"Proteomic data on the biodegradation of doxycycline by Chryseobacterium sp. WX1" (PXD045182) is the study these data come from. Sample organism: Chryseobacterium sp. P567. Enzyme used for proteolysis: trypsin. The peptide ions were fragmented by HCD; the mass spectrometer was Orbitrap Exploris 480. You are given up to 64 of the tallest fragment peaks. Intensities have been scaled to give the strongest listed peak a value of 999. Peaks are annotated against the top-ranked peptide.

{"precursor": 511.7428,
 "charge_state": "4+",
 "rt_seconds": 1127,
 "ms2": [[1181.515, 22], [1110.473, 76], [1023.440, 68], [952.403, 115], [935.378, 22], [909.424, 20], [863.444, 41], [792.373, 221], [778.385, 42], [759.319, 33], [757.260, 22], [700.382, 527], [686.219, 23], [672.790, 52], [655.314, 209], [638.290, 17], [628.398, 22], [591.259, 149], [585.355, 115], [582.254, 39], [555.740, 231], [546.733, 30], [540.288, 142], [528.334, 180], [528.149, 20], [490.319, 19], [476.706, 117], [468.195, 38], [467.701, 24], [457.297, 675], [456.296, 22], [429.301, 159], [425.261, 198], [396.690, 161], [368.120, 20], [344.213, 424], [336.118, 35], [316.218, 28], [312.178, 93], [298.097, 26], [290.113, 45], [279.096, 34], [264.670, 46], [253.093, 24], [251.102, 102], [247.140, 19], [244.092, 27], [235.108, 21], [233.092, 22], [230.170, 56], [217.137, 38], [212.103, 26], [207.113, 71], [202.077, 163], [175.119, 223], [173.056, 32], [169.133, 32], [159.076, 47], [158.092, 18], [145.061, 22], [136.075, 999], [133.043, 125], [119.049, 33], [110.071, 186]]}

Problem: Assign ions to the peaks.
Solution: imm. Y = 136.075, b2 = 457.297, b5 = 700.382, b1 = 344.213, y9²⁺ = 555.740, y1 = 175.119, y6 = 792.373, y5 = 655.314, y3 = 425.261, imm. H = 110.071, b3 = 528.334, y6²⁺ = 396.690, a2 = 429.301, y10²⁺ = 591.259, y4 = 540.288, imm. C(cam) = 133.043, y7²⁺ = 476.706, b4 = 585.355, y7 = 952.403, int DY-CO = 251.102, y2 = 312.178, y9 = 1110.473, int YA-CO = 207.113, y8 = 1023.440, tag ion = 230.170, y11²⁺ = 672.790, int AS = 159.076, b6 = 863.444, y10-H2O²⁺ = 582.254, y7-NH3²⁺ = 468.195, int GDY = 336.118, int DY = 279.096, int GD = 173.056, y9-H2O²⁺ = 546.733, a1 = 316.218, int AGD = 244.092, int C[Carbamidomethyl]H = 298.097, y7-H2O²⁺ = 467.701, int HD = 253.093, y10 = 1181.515, y7-NH3 = 935.378, int GD-CO = 145.061, int YA = 235.108, int HDD = 368.120, int C[Carbamidomethyl]HDD = 528.149, y1-NH3 = 158.092, y5-NH3 = 638.290

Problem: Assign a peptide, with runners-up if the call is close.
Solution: [TMT6plex]-NLAGDYASAC[Carbamidomethyl]HDDIHR, confident

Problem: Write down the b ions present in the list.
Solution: b1, b2, b3, b4, b5 and b6.